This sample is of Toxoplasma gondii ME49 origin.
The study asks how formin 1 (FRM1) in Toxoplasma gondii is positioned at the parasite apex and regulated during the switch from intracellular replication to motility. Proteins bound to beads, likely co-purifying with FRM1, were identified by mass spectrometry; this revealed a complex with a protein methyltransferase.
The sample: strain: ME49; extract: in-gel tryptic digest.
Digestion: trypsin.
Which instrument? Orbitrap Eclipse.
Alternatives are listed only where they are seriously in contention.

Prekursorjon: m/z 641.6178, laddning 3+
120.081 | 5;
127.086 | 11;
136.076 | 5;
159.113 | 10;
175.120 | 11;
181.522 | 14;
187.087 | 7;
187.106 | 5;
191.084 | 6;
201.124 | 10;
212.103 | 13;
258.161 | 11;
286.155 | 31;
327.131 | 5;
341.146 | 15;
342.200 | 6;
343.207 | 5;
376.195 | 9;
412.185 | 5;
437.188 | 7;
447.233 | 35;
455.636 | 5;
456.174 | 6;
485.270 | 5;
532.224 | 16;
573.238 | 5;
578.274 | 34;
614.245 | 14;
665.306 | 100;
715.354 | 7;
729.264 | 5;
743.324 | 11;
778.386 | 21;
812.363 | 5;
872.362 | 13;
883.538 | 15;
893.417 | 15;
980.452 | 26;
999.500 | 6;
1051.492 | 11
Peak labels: y1+ = 175.120 | y3+ = 376.195 | y4+ = 447.233 | y5+ = 578.274 | y6+ = 665.306 | y7+ = 778.386 | y8+ = 893.417 | y9+ = 980.452 | y10+ = 1051.492 | b2+ = 286.155 | b4+ = 532.224 | b6+ = 743.324 | b7+ = 872.362 | a2+ = 258.161 | internal IS = 201.124 | internal PN = 212.103 | internal DPN = 327.131 | internal PNE = 341.146 | internal PNEA = 412.185 | internal DPNE = 456.174 | internal PNEASD = 614.245
Likeliest peptide: VWMDPNEASDISMANSR
Confidence: high
Modifications: none
Mass error: +0.9 ppm
Matched intensity: 75%
Cleavages seen: 12 of 16
Source protein: Ribosomal protein RPL19 (RPL19, A0A125YMW1)
Location: 21-37
Species: Toxoplasma gondii
Measured neutral mass: 1921.832 Da
Residues the ladder does not order: V1-W2, M3-D4, P5-N6, N15-S16